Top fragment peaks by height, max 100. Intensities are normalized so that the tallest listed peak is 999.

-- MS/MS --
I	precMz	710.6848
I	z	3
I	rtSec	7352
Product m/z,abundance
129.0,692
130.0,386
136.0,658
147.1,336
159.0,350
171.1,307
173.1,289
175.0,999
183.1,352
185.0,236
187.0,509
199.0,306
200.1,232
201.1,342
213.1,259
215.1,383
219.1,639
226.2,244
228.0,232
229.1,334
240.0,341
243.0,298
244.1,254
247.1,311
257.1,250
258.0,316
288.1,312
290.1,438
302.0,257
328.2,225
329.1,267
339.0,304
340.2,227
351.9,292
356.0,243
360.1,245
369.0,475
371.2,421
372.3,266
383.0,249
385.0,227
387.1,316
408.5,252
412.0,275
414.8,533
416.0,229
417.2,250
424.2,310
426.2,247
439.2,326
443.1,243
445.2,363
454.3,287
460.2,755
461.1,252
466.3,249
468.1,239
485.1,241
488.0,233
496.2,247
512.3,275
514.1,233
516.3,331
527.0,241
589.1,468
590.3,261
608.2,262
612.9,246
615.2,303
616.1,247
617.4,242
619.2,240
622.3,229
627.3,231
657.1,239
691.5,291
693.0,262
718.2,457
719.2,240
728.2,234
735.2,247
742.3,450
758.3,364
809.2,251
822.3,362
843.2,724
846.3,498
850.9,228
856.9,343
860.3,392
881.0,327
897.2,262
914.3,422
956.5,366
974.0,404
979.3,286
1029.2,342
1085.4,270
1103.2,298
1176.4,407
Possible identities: {"TPM[Oxidation]GIVLDALEQQEEGIN[Deamidated]R": "good, 95%"}
PTMs: oxidation on M3 and deamidation on N18
Formula: C89H148N24O34S
Calculated mass: 2129.0310 Da
Explained intensity: 23%
Protein's organism: Homo sapiens
Neutral mass: 2129.033 Da
Order not fixed by the main ion series: T1-P2, M3-V6, E11-Q12, G16-I17
Assigned peaks: 171.1 = a2, 175.0 = y1, 199.0 = b2, 290.1 = y2, 385.0 = b4-H2O or y3-H2O, 443.1 = y4-NH3, 460.2 = y4, 461.1 = y4 iso1, 514.1 = b10++, 589.1 = y5, 615.2 = b6, 718.2 = y6, 719.2 = y6 iso1, 728.2 = b7, 758.3 = y13++, 843.2 = b8, 846.3 = y7, 914.3 = b9

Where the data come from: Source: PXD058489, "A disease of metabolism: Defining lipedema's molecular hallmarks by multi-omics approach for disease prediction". Organism of origin: Homo sapiens. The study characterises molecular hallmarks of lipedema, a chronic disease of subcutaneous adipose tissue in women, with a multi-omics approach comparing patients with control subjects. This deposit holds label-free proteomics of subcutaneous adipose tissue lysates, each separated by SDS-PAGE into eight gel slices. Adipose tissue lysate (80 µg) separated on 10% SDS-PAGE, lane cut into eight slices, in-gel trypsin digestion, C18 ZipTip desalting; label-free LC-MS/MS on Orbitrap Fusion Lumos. Sample details: run type: fraction series; material: subcutaneous adipose tissue; fraction: gel slice 1. Proteolysis: trypsin. Run on Orbitrap Fusion Lumos. Low-resolution MS/MS; allow 0.5 m/z on fragment masses.